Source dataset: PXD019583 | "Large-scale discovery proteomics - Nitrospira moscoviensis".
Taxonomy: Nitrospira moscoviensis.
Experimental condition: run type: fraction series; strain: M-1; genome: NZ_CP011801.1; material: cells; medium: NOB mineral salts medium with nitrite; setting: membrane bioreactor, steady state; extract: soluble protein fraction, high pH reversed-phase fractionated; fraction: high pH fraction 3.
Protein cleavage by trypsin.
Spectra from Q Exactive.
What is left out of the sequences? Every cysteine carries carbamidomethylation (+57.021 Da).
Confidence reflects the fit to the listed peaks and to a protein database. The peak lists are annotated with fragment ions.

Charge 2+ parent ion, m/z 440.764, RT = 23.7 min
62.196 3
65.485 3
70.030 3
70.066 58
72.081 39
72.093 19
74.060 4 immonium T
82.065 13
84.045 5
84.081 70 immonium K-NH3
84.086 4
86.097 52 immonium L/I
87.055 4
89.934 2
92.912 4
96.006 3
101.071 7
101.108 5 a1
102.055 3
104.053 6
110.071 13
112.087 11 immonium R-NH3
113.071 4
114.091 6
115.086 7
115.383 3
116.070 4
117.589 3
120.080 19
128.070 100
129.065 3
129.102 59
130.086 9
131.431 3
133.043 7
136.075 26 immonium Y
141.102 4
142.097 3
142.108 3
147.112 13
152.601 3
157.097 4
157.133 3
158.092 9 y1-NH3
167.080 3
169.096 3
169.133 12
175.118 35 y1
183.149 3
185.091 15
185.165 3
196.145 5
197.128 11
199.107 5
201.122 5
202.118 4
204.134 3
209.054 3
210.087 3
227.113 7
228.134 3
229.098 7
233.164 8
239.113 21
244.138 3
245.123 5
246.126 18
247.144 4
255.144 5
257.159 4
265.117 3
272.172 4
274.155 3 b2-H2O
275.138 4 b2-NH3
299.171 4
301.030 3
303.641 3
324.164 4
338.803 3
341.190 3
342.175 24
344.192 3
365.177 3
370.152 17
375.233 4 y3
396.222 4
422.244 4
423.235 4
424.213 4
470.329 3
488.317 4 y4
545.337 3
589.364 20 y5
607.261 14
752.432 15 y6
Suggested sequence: KYTISLR, 99%
Modifications: none
Residues whose order the peaks leave open: S5-L6